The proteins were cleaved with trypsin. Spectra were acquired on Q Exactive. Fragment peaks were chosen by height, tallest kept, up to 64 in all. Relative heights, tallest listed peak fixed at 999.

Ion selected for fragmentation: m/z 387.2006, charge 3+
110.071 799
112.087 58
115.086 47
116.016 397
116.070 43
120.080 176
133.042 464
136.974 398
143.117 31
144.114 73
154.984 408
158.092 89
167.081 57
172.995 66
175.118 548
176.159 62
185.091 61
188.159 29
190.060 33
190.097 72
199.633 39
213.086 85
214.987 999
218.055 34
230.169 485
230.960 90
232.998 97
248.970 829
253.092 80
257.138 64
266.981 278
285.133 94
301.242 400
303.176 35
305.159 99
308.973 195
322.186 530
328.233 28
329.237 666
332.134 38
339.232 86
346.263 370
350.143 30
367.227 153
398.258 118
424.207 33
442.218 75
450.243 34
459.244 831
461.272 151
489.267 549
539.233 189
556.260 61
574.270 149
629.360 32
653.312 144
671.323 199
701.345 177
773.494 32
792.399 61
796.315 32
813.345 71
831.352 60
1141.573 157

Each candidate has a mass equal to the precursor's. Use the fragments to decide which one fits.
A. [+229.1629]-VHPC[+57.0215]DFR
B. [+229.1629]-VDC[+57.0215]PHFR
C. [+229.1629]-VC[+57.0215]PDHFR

C - [+229.1629]-VC[+57.0215]PDHFR. For the b and y ions, the match counts are 4 for A, 6 for B and 9 for C.

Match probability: 99%
Matched peaks:
ion	m/z
immonium H	110.071
immonium R-NH3	112.087
immonium F	120.080
immonium C(cam)	133.042
y(1)-NH3	158.092
y(1)	175.118
int. PD-CO	185.091
int. PD	213.086
whole tag	230.169
int. DH	253.092
int. HF-CO	257.138
int. HF	285.133
a(1)	301.242
y(2)-NH3	305.159
y(2)	322.186
b(1)	329.237
int. PDH	350.143
y(3)-NH3	442.218
y(3)	459.244
a(2)	461.272
b(2)	489.267
y(4)-H2O	556.260
y(4)	574.270
y(5)-H2O	653.312
y(5)	671.323
b(4)	701.345
y(6)-H2O	813.345
y(6)	831.352